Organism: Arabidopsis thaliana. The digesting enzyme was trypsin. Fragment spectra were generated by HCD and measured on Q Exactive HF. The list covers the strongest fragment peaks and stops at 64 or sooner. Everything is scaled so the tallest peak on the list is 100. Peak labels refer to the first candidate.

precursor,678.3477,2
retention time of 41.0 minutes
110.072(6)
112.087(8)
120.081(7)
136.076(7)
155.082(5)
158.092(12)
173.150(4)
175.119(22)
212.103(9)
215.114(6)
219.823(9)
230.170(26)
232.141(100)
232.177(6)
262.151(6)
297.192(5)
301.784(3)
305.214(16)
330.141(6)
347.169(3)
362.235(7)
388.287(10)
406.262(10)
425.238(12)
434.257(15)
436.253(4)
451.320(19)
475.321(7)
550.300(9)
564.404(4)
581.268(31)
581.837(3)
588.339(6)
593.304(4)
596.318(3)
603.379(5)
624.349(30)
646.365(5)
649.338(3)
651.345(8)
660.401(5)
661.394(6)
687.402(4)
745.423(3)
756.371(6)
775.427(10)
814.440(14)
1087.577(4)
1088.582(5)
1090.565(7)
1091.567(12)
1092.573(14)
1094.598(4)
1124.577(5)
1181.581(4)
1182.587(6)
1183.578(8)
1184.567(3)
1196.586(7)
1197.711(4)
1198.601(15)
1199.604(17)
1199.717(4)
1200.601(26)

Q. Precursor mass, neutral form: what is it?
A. 1354.681 Da, found by subtracting 1.00728 from the m/z and multiplying the difference by 2.

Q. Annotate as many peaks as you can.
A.
ion	m/z
y1	175.119
y2	232.141
y3	347.169
y5	581.268
b1	362.235
b2	475.321
b3	603.379
b4	660.401
b5	775.427
b9	1181.581
y1-17	158.092
y2-17	215.114
y3-17	330.141
imm(R-17)	112.087
imm(F)	120.081
tag ion	305.214
b9 M+1	1182.587

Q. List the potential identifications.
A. [+304.2071]-GLQGDSFDGR
Confidence: high
Also possible: nothing close

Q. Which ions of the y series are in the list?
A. y1, y2, y3 and y5.